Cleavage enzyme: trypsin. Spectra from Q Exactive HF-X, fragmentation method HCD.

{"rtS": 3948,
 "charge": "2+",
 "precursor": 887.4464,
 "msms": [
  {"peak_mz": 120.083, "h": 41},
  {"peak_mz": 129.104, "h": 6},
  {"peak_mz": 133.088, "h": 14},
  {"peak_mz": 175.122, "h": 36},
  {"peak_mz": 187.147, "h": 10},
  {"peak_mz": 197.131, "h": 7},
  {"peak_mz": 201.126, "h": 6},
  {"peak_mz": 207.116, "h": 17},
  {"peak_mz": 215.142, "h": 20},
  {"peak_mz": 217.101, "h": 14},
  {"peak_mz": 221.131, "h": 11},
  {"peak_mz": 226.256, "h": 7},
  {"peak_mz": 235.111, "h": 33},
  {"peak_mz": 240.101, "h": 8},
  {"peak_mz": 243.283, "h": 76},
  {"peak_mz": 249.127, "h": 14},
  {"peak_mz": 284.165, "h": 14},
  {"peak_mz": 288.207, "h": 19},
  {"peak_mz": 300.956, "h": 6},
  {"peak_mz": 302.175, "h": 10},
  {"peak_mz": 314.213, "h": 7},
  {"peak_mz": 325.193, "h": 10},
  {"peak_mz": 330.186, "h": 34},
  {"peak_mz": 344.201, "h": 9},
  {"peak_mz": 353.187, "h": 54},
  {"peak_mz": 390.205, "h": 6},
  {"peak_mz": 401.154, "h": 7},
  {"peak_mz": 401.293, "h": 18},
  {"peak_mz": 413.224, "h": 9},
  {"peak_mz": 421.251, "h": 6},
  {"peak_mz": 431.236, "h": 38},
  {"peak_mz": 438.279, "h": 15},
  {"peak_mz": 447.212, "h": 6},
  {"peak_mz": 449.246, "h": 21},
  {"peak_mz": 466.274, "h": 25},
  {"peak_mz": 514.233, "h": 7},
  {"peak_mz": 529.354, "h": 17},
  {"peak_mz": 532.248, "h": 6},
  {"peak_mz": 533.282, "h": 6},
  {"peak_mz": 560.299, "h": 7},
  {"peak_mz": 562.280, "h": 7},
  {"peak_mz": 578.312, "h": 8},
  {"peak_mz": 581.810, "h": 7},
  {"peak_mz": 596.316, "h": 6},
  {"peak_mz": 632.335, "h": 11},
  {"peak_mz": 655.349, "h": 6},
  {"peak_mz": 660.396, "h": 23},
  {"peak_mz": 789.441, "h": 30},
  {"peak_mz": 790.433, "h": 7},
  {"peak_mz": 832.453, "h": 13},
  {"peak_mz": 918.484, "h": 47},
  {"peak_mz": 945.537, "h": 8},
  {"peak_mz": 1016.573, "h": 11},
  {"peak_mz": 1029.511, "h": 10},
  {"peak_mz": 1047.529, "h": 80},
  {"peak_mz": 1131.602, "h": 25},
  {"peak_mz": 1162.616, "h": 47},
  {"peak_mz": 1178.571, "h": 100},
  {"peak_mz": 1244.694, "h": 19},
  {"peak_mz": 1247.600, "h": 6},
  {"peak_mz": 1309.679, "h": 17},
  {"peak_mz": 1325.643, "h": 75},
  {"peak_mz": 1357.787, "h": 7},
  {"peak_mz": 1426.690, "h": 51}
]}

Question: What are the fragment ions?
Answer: {"120.08": "imm(F)", "175.12": "y1", "187.15": "int LT-CO", "197.13": "int LT-H2O", "201.13": "int SL", "207.12": "a2", "215.14": "int LT", "217.10": "b2-H2O", "221.13": "int TF-CO", "235.11": "b2", "249.13": "int TF", "284.17": "int SLT-H2O", "288.21": "y2", "302.18": "int SLT", "330.19": "b3-H2O", "401.29": "y3", "421.25": "a4", "431.24": "b4-H2O", "449.25": "b4", "529.35": "y4", "578.31": "b5-H2O", "596.32": "b5", "660.40": "y5", "789.44": "y6", "918.48": "y7", "1029.51": "y8-H2O", "1047.53": "y8", "1178.57": "y9", "1325.64": "y10", "1426.69": "y11"}

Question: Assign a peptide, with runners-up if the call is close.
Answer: FSLTFMEEEMQLIR 99%